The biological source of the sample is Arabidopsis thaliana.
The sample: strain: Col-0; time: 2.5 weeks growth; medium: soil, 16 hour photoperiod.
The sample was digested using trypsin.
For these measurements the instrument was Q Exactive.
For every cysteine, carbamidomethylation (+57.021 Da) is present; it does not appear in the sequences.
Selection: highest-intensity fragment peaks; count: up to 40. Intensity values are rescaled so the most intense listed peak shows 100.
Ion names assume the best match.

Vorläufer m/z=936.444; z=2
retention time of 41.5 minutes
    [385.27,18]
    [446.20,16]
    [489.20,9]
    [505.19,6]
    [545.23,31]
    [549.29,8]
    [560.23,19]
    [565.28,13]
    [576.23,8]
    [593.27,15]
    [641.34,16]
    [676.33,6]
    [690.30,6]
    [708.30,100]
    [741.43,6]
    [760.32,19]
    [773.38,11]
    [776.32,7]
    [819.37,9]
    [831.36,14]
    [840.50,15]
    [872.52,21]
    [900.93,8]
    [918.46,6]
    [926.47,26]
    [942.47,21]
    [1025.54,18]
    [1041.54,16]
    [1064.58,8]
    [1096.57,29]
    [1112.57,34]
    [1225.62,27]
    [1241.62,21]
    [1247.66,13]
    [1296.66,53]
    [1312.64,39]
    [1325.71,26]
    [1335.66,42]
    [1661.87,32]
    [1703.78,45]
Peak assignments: no assignments
Best candidate: none found
Precursor neutral mass: 1870.873 Da